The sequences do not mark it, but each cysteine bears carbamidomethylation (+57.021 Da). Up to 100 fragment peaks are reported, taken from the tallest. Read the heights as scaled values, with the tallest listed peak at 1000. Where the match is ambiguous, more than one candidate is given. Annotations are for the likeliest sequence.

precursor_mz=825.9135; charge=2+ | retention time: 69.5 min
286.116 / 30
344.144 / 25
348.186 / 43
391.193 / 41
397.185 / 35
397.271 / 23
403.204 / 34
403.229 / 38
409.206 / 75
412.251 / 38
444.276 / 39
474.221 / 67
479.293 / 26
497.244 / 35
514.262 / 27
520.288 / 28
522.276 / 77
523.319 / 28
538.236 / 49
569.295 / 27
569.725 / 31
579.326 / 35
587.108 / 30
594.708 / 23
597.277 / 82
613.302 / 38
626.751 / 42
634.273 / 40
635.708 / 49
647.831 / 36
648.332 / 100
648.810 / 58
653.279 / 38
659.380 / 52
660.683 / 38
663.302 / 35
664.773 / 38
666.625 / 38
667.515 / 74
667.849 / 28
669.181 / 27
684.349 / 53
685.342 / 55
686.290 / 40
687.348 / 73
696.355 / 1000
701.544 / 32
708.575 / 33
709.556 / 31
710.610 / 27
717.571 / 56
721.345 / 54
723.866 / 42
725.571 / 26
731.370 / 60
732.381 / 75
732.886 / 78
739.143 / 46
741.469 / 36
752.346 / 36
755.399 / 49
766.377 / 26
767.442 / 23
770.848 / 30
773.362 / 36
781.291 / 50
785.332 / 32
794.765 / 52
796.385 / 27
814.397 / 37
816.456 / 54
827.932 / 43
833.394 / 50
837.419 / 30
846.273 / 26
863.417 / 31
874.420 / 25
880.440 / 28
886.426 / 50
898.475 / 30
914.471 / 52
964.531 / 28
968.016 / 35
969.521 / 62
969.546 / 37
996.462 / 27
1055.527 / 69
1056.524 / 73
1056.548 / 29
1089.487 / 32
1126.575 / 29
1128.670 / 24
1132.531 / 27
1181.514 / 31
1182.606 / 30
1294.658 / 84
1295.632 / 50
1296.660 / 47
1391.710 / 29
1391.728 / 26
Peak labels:
mz,ion
409.206,y3
685.342,y5
814.397,y6
1055.527,y9
1126.575,y10
1294.658,y12
647.831,y12^2
1391.728,y13
696.355,y13^2
766.377,b9
837.419,b10
391.193,y3-H2O
796.385,y6-H2O
687.348,y13-H2O^2
1056.524,y9 iso1
Sequence: MGAPPAAGLAEYLFDK
Confidence in the match: 0.90
Modifications: none
Molecular formula: C76H115N17O22S
Calculated mass: 1649.8123 Da
Error: +0.1 ppm
Bonds covered: 8 of 15
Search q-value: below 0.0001
Stretches of unproven order: M1-A3, P5-A6, G8-L9, Y12-L13, F14-K16

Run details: Sample details: organism: Macaca fascicularis; material: sperm. Proteins were subjected to digestion with trypsin. Spectra were acquired on timsTOF Pro.